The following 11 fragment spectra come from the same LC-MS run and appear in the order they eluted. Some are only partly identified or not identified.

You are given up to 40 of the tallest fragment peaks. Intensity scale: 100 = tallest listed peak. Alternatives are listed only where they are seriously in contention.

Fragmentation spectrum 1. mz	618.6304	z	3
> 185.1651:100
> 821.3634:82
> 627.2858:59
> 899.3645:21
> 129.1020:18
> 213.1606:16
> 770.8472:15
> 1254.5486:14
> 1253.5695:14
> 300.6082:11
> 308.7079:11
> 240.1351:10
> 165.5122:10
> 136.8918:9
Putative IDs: {"IVTSAEPEKSDSSSSSSR": 0.60, "another sequence or form": 0.40}
Peak assignments: 899.36 y(9) | 1253.57 y(12) | 627.29 y(12)++ | 770.85 y(15)++ | 821.36 y(16)++ | 213.16 b(2) | 185.17 a(2)

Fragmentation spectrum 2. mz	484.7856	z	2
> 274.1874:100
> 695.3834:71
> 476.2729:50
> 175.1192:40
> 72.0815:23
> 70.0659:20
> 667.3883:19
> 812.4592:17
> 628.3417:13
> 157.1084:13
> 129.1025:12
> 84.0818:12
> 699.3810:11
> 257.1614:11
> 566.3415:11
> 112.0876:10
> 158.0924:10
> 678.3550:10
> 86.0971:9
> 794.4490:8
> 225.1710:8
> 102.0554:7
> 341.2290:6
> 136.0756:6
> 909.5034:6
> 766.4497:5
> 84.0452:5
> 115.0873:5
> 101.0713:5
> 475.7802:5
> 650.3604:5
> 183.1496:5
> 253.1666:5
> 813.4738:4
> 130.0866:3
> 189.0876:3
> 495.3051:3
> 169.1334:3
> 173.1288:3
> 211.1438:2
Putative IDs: {"RLAPGAEVR": 0.99}
Elemental formula: C41H73N15O12
Precursor error: +0.3 ppm
Explained intensity: 85%
Cleavages seen: 7 of 8
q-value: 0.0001
Protein's organism: Toxoplasma gondii
Peak assignments: 175.12 y(1) | 274.19 y(2) | 628.34 y(6) | 699.38 y(7) | 812.46 y(8) | 341.23 b(3) | 495.31 b(5) | 566.34 b(6) | 695.38 b(7) | 794.45 b(8) | 157.11 y(1)-H2O | 158.09 y(1)-NH3 | 257.16 y(2)-NH3 | 253.17 b(2)-NH3 | 678.36 b(7)-NH3 | 667.39 a(7) | 475.78 precursor-H2O++ | 476.27 precursor-NH3++ | 70.07 P immonium | 72.08 V immonium | 84.05 E-H2O immonium | 86.10 L/I immonium | 102.06 E immonium | 112.09 R-NH3 immonium

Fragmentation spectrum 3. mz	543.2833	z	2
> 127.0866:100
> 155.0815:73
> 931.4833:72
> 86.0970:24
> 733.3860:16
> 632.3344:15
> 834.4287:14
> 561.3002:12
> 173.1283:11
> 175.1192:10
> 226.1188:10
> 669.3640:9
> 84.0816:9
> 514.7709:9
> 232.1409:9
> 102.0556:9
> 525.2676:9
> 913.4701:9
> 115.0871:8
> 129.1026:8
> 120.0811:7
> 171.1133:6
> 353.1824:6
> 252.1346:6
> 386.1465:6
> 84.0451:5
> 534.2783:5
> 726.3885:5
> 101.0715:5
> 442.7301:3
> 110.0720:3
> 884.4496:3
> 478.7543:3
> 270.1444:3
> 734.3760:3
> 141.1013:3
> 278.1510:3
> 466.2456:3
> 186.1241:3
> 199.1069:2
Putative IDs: {"GPPTTATVEGR": 0.99}
Elemental formula: C45H76N14O17
Precursor error: +0.7 ppm
Explained intensity: 75%
Cleavages seen: 8 of 10
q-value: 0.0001
Protein's organism: Toxoplasma gondii
Peak assignments: 175.12 y(1) | 232.14 y(2) | 561.30 y(5) | 632.33 y(6) | 733.39 y(7) | 834.43 y(8) | 931.48 y(9) | 466.25 y(9)++ | 514.77 y(10)++ | 155.08 b(2) | 252.13 b(3) | 353.18 b(4) | 525.27 b(6) | 913.47 y(9)-H2O | 127.09 a(2) | 534.28 precursor-H2O++ | 171.11 internal PT-CO | 199.11 internal PT | 84.05 E-H2O immonium | 102.06 E immonium

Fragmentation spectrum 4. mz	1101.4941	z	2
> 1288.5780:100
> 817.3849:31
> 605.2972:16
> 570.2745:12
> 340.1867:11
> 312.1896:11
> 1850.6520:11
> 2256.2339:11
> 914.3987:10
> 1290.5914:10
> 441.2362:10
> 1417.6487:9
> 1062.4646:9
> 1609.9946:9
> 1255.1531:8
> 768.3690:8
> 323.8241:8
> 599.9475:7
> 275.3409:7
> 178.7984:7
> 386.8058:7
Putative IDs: {"TPLEESQEPEGSTPDSQQSR": 0.90}
Elemental formula: C88H140N26O40
Precursor error: +0.7 ppm
Explained intensity: 67%
Cleavages seen: 7 of 19
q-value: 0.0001
Protein's organism: Toxoplasma gondii
Peak assignments: 605.30 y(5) | 817.38 y(7) | 1062.46 y(10) | 1288.58 y(12) | 312.19 b(3) | 441.24 b(4) | 570.27 b(5) | 914.40 b(8) | 340.19 internal PLE

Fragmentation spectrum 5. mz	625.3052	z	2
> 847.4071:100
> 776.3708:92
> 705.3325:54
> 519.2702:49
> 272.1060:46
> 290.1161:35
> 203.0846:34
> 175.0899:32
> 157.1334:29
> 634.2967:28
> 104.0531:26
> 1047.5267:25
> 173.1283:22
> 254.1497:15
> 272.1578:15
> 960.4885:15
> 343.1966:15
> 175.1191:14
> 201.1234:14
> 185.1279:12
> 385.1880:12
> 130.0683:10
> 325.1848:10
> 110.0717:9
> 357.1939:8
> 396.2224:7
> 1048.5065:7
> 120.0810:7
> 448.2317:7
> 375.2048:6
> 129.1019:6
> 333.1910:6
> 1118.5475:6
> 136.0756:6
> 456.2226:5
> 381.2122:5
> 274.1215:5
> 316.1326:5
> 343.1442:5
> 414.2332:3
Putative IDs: {"MASLAAADAC(+57.02)IR": 0.99}
Elemental formula: C50H88N16O17S2
Precursor error: +0.3 ppm
Explained intensity: 87%
Cleavages seen: 9 of 11
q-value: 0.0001
Protein's organism: Toxoplasma gondii
Peak assignments: 175.12 y(1) | 448.23 y(3) | 519.27 y(4) | 634.30 y(5) | 705.33 y(6) | 776.37 y(7) | 847.41 y(8) | 960.49 y(9) | 1047.53 y(10) | 203.08 b(2) | 290.12 b(3) | 272.11 b(3)-H2O | 385.19 b(4)-H2O | 456.22 b(5)-H2O | 175.09 a(2) | 157.13 internal LA-CO | 173.13 internal SL-CO | 185.13 internal LA | 201.12 internal SL | 254.15 internal ASL-H2O | 272.16 internal ASL | 274.12 internal C(+57.02)I | 343.20 internal ASLA | 104.05 M immonium

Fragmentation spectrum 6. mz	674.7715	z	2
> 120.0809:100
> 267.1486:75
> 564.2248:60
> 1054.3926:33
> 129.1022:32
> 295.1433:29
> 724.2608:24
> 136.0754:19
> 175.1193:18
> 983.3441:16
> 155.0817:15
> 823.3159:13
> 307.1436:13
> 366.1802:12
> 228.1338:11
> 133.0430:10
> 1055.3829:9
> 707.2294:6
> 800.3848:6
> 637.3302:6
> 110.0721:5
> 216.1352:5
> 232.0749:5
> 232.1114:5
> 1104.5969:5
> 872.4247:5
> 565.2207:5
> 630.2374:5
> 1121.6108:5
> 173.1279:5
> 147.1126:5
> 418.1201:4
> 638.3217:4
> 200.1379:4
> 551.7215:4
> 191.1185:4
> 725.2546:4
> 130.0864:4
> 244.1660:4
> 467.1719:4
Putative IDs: {"FFAC(+57.02)VC(+57.02)PC(+57.02)C(+57.02)K": 0.99}
Elemental formula: C57H85N15O15S4
Precursor error: +3.9 ppm
Explained intensity: 74%
Cleavages seen: 8 of 9
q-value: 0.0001
Protein's organism: Toxoplasma gondii
Peak assignments: 147.11 y(1) | 307.14 y(2) | 467.17 y(3) | 564.22 y(4) | 724.26 y(5) | 823.32 y(6) | 983.34 y(7) | 1054.39 y(8) | 295.14 b(2) | 366.18 b(3) | 129.10 y(1)-H2O | 130.09 y(1)-NH3 | 707.23 y(5)-NH3 | 267.15 a(2) | 232.07 internal AC(+57.02) | 418.12 internal C(+57.02)PC(+57.02) | 120.08 F immonium | 133.04 C(cam) immonium

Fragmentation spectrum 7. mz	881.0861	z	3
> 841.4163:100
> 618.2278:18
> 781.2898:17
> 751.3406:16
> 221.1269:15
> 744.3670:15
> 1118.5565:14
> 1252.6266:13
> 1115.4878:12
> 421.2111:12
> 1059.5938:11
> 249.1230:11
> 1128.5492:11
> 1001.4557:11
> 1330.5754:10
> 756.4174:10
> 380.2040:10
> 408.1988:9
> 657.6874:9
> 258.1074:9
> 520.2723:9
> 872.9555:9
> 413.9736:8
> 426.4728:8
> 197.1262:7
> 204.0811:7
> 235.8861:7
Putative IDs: {"TFPVFVYGEATVSQNC(+57.02)PPNTQER": 0.90}
Elemental formula: C116H173N31O38S
Precursor error: +3.3 ppm
Explained intensity: 52%
Cleavages seen: 6 of 22
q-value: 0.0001
Protein's organism: Toxoplasma gondii
Peak assignments: 744.37 y(6) | 841.42 y(7) | 421.21 y(7)++ | 1001.46 y(8) | 1115.49 y(9) | 1330.58 y(11) | 249.12 b(2) | 221.13 a(2) | 197.13 internal PV | 258.11 internal QE

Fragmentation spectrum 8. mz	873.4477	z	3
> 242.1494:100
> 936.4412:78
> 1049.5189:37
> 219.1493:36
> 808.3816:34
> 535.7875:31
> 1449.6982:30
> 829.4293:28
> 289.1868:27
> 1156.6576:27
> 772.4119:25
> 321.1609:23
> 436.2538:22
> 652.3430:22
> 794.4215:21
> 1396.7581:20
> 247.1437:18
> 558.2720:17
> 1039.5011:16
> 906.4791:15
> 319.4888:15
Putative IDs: {"IQSALQMLNAVSGQQIQEQDFAAK": 0.90}
Elemental formula: C112H184N32O38S
Precursor error: +1.6 ppm
Explained intensity: 51%
Cleavages seen: 7 of 23
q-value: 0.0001
Protein's organism: Toxoplasma gondii
Peak assignments: 289.19 y(3) | 436.25 y(4) | 808.38 y(7) | 936.44 y(8) | 1049.52 y(9) | 1449.70 y(13) | 242.15 b(2)

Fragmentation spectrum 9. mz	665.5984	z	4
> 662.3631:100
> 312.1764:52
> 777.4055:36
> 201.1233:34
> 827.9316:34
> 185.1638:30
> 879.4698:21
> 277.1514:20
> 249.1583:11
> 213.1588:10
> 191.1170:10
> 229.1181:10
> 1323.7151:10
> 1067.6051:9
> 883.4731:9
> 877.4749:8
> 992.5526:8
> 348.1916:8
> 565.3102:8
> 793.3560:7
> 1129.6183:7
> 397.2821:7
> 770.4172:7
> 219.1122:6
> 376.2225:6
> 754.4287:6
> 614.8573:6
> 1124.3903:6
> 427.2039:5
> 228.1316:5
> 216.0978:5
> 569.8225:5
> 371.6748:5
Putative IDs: {"FASSTAPMIVTGGGMLAAINTLKDHR": 0.90}
Elemental formula: C115H191N33O35S2
Precursor error: +0.9 ppm
Explained intensity: 37%
Cleavages seen: 10 of 25
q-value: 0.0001
Peak assignments: 312.18 y(2) | 427.20 y(3) | 883.47 y(7) | 1067.61 y(9) | 569.82 y(10)++ | 777.41 y(15)++ | 827.93 y(16)++ | 877.47 y(17)++ | 219.11 b(2) | 793.36 b(8) | 191.12 a(2) | 216.10 internal TGG
Probably mixed in: VLYLALPPHIFAPAAAGFK (3+, m/z 666.05): 213.16 b(2) | 376.22 b(3) | 879.47 y(9) | 992.55 y(10) | 1129.62 y(11) | 1323.72 y(13)

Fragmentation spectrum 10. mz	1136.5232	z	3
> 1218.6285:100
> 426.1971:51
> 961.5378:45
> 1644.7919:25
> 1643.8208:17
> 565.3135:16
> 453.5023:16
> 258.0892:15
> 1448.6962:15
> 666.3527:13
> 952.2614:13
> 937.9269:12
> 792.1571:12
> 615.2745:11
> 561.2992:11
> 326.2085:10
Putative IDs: {"LMGVDEDQLGNGMMLC(+57.02)PVNDPC(+57.02)PVVTSFVGR": 0.60, "another sequence or form": 0.40}
Peak assignments: 565.31 y(5) | 666.35 y(6) | 961.54 y(9) | 561.30 y(10)++ | 1218.63 y(11) | 1643.82 y(15) | 258.09 internal C(+57.02)P | 426.20 internal PVND

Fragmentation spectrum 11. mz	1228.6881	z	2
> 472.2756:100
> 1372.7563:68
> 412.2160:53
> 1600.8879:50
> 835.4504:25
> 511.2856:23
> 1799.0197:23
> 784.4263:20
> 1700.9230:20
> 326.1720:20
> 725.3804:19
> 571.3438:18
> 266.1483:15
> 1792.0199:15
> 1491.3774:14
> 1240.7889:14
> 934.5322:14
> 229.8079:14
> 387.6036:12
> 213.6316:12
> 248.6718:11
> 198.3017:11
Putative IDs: {"FVPSVQVVDLPLDLVYTVPEVK": 0.90}
Elemental formula: C117H186N24O33
Precursor error: +0.1 ppm
Explained intensity: 69%
Cleavages seen: 7 of 21
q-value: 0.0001
Protein's organism: Toxoplasma gondii
Peak assignments: 472.28 y(4) | 571.34 y(5) | 835.45 y(7) | 934.53 y(8) | 1372.76 y(12) | 1600.89 y(14) | 1799.02 y(16) | 326.17 internal DLP | 412.22 internal PSVQ | 511.29 internal PSVQV

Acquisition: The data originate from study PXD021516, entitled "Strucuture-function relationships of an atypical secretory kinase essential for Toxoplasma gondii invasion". The sample was taken from Toxoplasma gondii GT1. Peptides were generated by digestion with trypsin. MS/MS acquired on Q Exactive Plus.